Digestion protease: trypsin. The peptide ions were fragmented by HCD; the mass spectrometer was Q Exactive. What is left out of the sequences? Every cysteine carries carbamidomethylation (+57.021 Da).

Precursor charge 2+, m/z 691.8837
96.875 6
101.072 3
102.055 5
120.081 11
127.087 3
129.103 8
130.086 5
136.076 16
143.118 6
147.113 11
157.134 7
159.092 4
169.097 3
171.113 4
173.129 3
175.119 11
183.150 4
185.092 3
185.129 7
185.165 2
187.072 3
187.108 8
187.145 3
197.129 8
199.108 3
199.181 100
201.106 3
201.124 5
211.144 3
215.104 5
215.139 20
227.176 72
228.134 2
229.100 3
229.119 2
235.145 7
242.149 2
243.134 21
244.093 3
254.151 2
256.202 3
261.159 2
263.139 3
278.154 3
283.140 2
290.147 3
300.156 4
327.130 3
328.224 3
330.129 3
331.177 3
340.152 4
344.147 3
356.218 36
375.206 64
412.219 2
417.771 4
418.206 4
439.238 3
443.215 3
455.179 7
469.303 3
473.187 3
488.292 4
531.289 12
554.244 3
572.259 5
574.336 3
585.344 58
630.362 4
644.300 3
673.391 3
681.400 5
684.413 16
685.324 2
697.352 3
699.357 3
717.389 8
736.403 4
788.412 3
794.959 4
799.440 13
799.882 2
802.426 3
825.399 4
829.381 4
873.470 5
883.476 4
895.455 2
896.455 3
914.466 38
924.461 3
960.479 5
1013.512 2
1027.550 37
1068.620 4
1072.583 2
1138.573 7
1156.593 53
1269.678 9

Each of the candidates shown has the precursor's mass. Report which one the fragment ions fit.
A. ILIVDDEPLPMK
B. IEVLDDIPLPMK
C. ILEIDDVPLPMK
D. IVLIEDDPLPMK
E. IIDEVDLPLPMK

Selected: C, ILEIDDVPLPMK. A count of matched b and y ions gives 8 for A, 7 for B, 15 for C, 6 for D and 8 for E.

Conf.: very high, 99%
Interpreted peaks: {"E immonium": 102.06, "y1-H2O": 129.10, "y1-NH3": 130.09, "y1": 147.11, "int PL-CO": 183.15, "int DV-CO": 187.11, "int VP": 197.13, "a2": 199.18, "int PM-CO": 201.11, "int ID-CO": 201.12, "int PL": 211.14, "int DV": 215.10, "int LE-CO": 215.14, "b2": 227.18, "int PM": 229.10, "int ID": 229.12, "int LE": 243.13, "y2": 278.15, "a3": 328.22, "int DDV": 330.13, "int IDD": 344.15, "b3": 356.22, "y3": 375.21, "int PLPM": 439.24, "int IDDV": 443.22, "b4": 469.30, "int EIDD": 473.19, "y4": 488.29, "y5": 585.34, "y6": 684.41, "b6": 699.36, "y7": 799.44, "y8-H2O": 896.46, "y8": 914.47, "y9": 1027.55, "y10-H2O": 1138.57, "y10": 1156.59, "y11": 1269.68}